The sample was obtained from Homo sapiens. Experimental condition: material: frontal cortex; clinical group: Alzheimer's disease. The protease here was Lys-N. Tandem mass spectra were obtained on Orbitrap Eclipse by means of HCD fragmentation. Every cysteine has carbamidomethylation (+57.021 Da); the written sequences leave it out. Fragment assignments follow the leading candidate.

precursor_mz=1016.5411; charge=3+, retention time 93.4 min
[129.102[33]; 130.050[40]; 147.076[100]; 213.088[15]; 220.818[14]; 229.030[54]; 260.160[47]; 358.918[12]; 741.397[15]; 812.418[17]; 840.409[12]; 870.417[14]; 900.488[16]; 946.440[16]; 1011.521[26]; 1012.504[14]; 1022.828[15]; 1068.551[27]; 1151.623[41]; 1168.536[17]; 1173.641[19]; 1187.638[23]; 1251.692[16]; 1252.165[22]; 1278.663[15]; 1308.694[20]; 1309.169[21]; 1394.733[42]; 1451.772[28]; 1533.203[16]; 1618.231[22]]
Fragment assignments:
y1 147.076
y2 260.160
b9 741.397
b10 812.418
b12 1011.521
b13 1068.551
b15 1278.663
b24 2+ 1151.623
b26 2+ 1251.692
b27 2+ 1308.694
b29 2+ 1394.733
y1-NH3 130.050
y30-NH3 2+ 1451.772
Peptide: KEGAAGAGVAQAGPLVDGELLRLQAENTALQ
How sure: 90%
Calculated monoisotopic mass: 3046.6047 Da; Share of listed intensity explained: 55%; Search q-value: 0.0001; Taxon: Homo sapiens; Precursor neutral mass: 3046.601 Da; Order taken from the database: K1-V9, Q11-A12, P14-L15, V16-Q24, A25-E26, T28-A29